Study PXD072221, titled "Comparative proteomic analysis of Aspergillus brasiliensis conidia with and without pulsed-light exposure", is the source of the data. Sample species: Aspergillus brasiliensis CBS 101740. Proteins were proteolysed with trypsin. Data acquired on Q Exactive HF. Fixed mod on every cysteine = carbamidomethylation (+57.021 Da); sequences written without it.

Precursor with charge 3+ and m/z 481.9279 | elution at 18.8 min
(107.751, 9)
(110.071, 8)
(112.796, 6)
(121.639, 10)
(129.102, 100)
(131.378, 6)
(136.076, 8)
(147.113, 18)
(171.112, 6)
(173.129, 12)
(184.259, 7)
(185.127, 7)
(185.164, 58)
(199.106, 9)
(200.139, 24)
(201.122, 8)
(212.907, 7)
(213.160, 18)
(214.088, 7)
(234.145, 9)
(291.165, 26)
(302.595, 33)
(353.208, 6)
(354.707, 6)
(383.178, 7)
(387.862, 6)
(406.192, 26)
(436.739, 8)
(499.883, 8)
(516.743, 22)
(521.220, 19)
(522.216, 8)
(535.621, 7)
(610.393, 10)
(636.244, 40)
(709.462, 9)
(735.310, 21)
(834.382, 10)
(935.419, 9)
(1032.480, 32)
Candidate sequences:
1. LVAKPTVVDDN(+0.98)GSK (confidence 0.99)
Modified residues: deamidation on N11 | Molecular formula: C62H106N16O23 | Monoisotopic mass: 1442.7617 Da | Precursor error: +0.1 ppm | Cleavages seen: 11 of 13 | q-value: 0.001 | Protein: linoleate 8R-lipoxygenase (ASPBRDRAFT_127895, A0A1L9UH05) | Protein positions: 946-959 | Protein's organism: Aspergillus brasiliensis | Order taken from the database: L1-V2, A3-K4
Peak identities:
  147.113 y(1)
  234.145 y(2)
  291.165 y(3)
  406.192 y(4)
  521.220 y(5)
  636.244 y(6)
  735.310 y(7)
  834.382 y(8)
  935.419 y(9)
  1032.480 y(10)
  516.743 y(10)++
  213.160 b(2)
  610.393 b(6)
  709.462 b(7)
  129.102 y(1)-H2O
  185.164 a(2)
  171.112 internal VA
  173.129 internal TV-CO
  199.106 internal PT
  200.139 internal AK
  201.122 internal TV